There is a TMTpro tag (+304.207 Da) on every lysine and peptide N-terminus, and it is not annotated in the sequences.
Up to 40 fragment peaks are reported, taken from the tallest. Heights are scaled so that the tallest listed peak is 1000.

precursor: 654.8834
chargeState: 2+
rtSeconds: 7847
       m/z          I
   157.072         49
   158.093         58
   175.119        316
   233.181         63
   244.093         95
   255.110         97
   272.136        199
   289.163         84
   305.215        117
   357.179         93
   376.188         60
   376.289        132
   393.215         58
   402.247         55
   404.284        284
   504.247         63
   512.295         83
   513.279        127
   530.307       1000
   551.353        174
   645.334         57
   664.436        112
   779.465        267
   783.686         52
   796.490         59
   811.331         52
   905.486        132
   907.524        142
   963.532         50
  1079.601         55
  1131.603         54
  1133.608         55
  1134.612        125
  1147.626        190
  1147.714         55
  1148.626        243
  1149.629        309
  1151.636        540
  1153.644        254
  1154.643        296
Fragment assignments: [(175.119, "y1"), (289.163, "y2"), (402.247, "y3"), (530.307, "y4"), (645.334, "y5"), (905.486, "y7"), (404.284, "b1"), (551.353, "b2"), (664.436, "b3"), (779.465, "b4"), (907.524, "b5"), (158.093, "y1-NH3"), (272.136, "y2-NH3"), (512.295, "y4-H2O"), (513.279, "y4-NH3"), (376.289, "a1"), (244.093, "internal-DQ"), (357.179, "internal-LDQ"), (376.188, "internal-FLD"), (504.247, "internal-FLDQ"), (305.215, "intact tag")]
Best match: VFLDQINR (99%)
Chemical formula: C53[13C]7H98N14[15N]2O16
Theoretical neutral mass: 1307.7522 Da
Explained intensity: 58%
Bonds covered: 7 of 7
From protein: Protein O-glucosyltransferase 1 (Poglut1, Q8BYB9)
Protein positions: 34-41
Taxon: Mus musculus
Observed mass: 1307.752 Da

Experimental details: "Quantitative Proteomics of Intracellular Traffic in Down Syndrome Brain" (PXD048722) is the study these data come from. The biological material was derived from Mus musculus. Recorded for this sample: strain: Ts65Dn x B6C3F1 offspring; material: cerebral cortex synaptic fraction; extract: Triton-insoluble synaptic fraction. Enzyme used for proteolysis: trypsin. Spectra from Orbitrap Fusion.